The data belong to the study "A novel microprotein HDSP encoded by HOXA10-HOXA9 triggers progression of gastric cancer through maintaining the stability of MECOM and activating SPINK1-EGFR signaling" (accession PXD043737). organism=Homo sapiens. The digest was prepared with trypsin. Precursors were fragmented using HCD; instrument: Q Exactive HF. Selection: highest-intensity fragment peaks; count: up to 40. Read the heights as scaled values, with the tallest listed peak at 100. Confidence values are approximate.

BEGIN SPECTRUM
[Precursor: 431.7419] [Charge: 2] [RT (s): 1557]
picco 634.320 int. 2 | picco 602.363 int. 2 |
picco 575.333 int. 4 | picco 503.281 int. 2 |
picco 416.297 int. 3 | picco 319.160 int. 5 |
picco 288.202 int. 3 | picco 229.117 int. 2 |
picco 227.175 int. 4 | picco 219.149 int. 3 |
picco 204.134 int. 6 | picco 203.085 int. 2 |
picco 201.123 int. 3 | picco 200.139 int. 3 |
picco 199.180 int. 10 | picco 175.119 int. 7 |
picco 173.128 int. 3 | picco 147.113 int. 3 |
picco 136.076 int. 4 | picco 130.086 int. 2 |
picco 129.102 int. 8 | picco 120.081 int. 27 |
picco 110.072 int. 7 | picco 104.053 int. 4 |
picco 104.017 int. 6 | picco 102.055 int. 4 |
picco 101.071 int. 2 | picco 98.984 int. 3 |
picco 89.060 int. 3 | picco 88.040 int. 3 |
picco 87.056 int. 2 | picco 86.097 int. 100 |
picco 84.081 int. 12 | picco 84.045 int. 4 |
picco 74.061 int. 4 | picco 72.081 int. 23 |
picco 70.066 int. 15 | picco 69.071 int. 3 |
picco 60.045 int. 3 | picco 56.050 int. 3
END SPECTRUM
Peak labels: 175.12 y1 +R, 288.20 y2 +L, 575.33 y4 +C[Propionamide]L, 60.05 a1, 86.10 Imm-L/I
Sequences that fit:
#1 SSIC[Propionamide]LLR - moderate, 65%
#2 SNKNKSGK - very low, 5%